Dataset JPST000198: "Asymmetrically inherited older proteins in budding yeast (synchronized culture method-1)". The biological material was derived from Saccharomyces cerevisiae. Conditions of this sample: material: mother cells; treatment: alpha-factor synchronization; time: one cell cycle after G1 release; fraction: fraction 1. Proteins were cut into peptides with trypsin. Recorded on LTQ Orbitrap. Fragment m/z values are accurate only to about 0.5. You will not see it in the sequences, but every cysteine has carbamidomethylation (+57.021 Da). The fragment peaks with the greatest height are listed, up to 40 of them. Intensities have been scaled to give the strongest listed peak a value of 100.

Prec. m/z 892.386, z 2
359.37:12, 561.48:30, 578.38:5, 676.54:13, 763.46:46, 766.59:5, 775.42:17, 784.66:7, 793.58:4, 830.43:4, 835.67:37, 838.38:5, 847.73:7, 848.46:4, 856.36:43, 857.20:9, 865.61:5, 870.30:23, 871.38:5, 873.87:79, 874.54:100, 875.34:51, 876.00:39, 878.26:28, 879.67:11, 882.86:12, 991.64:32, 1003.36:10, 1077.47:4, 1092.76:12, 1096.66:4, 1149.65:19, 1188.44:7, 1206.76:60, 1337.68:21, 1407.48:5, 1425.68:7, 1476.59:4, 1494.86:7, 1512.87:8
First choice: ESTEMGGTVESDTTSPR, very high, 99%
Modified residues: none | Molecular formula: C69H114N20O33S | Theoretical neutral mass: 1782.7578 Da | Intensity explained: 50% | Cleavages seen: 11 of 16 | Order taken from the database: E1-S2, T3-E4, V9-E10, P16-R17
What each peak is:
- 359.37: y3 +SPR
- 561.48: y5 +TT
- 676.54: y6 +D
- 763.46: y7 +S
- 991.64: y9 +VE
- 1092.76: y10 +T
- 1149.65: y11 +G
- 1206.76: y12 +G
- 1337.68: y13 +M
- 784.66: y15^2 +TE
- 578.38: b5
- 793.58: b8 +GGT
- 1425.68: b14
- 1512.87: b15 +S
- 775.42: b8-H2O
- 874.54: b9-H2O
- 1494.86: b15-H2O